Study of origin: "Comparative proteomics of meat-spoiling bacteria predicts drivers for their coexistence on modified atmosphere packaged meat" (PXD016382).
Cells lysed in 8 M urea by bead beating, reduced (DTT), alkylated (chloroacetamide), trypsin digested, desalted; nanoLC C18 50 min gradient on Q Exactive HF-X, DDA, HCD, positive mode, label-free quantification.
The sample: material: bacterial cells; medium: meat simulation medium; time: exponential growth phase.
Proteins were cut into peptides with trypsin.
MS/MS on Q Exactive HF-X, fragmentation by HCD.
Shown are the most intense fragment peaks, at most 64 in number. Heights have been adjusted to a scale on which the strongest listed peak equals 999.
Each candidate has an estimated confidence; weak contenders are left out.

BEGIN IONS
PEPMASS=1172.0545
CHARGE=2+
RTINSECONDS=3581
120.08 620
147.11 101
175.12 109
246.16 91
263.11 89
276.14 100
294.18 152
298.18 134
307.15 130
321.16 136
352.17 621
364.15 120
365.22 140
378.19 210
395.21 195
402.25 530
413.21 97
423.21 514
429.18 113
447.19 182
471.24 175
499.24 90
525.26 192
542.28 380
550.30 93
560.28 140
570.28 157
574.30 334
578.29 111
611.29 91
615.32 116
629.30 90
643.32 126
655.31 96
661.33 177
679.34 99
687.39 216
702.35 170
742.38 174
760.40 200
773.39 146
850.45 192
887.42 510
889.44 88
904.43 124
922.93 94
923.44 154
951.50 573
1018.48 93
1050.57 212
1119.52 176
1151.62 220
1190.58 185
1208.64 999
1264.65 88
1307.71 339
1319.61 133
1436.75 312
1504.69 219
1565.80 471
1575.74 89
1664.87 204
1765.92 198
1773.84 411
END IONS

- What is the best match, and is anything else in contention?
  FGFFAPTAGQEASQMASSYAFK 0.99

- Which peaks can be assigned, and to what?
  120.08 immonium F, 147.11 y1, 294.18 y2, 352.17 b3, 365.22 y3, 423.21 internal-GFFA, 471.24 a4, 499.24 b4, 542.28 a5, 570.28 b5, 615.32 y5, 702.35 y6, 773.39 y7, 887.42 y17²⁺, 904.43 y8, 922.93 y18²⁺, 923.44 y18²⁺ isotope, 1119.52 y10, 1190.58 y11, 1319.61 y12, 1504.69 y14, 1575.74 y15, 1773.84 y17
Probably co-isolated: FDTTLTVEEVGTVTYLGDGVAR (2+), giving 175.12 y1, 246.16 y2, 263.11 b2, 364.15 b3, 402.25 y4, 574.30 y6, 578.29 b5, 679.34 b6, 687.39 y7, 850.45 y8, 951.50 y9, 1050.57 y10, 1151.62 y11, 1208.64 y12, 1307.71 y13, 1436.75 y14, 1565.80 y15, 1664.87 y16, 1765.92 y17